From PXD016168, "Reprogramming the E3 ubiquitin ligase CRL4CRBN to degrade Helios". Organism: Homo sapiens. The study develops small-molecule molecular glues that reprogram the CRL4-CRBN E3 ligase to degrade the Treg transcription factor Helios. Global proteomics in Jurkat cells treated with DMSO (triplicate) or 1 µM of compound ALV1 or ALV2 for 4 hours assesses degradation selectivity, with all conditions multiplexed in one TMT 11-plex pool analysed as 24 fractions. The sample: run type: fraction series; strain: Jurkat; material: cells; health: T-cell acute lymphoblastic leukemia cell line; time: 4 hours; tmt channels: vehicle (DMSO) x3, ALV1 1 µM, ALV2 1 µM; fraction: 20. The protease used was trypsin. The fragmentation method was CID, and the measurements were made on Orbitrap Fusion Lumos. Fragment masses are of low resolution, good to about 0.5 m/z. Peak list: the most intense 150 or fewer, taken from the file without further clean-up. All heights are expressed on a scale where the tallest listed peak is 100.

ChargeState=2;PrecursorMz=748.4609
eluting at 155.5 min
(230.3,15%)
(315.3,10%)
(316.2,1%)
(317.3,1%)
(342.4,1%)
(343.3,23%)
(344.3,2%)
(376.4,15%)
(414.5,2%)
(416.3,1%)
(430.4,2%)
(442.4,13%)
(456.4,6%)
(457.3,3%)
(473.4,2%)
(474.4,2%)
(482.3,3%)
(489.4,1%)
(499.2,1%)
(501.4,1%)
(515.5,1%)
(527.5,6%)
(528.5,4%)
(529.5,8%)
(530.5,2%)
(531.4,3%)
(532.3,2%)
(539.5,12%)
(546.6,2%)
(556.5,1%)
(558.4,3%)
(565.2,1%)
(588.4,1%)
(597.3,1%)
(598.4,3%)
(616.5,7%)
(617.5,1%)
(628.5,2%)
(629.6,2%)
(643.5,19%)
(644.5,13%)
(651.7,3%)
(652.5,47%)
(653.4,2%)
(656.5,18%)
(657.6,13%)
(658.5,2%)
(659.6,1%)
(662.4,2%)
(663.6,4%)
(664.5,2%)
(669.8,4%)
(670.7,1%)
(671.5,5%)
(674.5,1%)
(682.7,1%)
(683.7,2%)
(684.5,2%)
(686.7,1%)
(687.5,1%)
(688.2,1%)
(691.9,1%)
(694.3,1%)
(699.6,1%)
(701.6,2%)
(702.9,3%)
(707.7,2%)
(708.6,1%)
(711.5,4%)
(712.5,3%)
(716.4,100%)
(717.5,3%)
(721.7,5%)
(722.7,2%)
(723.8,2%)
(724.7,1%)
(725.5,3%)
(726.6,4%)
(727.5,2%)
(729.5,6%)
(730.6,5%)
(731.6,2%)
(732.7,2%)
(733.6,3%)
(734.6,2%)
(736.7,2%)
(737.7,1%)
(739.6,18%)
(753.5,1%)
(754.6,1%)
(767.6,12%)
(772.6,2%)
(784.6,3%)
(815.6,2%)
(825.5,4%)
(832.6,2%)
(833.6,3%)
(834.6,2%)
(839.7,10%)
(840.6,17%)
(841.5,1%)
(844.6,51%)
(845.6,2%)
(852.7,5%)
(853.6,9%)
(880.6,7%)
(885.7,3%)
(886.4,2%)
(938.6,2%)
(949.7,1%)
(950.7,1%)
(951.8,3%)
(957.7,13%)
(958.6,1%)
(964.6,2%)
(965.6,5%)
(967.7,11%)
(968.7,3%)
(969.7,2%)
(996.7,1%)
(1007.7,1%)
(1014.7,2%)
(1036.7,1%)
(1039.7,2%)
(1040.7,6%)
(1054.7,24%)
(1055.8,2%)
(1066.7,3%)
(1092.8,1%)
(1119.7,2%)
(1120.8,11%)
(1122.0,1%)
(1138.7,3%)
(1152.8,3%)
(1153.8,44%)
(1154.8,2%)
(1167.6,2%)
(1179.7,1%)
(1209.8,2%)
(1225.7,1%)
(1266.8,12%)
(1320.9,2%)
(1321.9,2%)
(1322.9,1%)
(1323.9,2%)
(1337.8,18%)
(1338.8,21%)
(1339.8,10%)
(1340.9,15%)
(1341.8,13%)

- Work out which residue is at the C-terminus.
  Lysine, written K.

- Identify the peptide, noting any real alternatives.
  [TMT6plex]-IVSSLDLYK[TMT6plex]
Reliability: near certain, 99%

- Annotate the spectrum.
  315.3	a1
343.3	b1
376.4	y1
414.5	a2
442.4	b2
529.5	b3
530.5	b3 isotope
539.5	y2
598.4	b4-H2O
616.5	b4
617.5	b4 isotope
652.5	y3
653.4	y3 isotope
701.6	a5
711.5	b5-H2O
729.5	b5
739.6	precursor-H2O^2+
767.6	y4
844.6	b6
845.6	b6 isotope
880.6	y5
957.7	b7
958.6	b7 isotope
967.7	y6
968.7	y6 isotope
1054.7	y7
1055.8	y7 isotope
1120.8	b8
1122.0	b8 isotope
1153.8	y8
1154.8	y8 isotope

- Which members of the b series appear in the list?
  b1, b2, b3, b4, b5, b6, b7 and b8.

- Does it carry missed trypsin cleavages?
  No missed cleavages.

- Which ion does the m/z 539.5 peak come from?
  Ion y2 is the peak at m/z 539.5: the last 2 residues (YK), charge 1+.